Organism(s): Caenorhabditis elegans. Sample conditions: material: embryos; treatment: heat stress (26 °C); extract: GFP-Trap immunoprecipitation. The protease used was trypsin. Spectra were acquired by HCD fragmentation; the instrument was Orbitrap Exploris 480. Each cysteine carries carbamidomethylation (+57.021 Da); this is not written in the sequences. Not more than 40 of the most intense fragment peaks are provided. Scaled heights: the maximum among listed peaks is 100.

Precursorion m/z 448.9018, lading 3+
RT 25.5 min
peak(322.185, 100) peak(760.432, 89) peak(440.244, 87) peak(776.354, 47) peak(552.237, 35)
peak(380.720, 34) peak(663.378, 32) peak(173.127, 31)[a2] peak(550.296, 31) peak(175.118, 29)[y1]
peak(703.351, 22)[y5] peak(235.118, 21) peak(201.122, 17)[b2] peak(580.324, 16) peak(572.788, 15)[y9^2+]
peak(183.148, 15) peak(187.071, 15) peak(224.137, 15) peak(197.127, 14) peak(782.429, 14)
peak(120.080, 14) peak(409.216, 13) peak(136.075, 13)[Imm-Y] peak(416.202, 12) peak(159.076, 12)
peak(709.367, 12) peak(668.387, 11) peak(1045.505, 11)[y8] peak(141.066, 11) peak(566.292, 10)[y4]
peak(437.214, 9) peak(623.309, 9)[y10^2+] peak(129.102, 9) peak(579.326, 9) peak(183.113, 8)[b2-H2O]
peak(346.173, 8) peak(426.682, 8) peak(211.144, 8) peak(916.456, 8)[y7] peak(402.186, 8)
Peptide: VTVENVHEYVR (0.99)
Calculated monoisotopic mass: 1343.6834 Da | Share of listed intensity explained: 20% | Cleavages seen: 7 of 10 | Species: Caenorhabditis elegans | Neutral mass: 1343.684 Da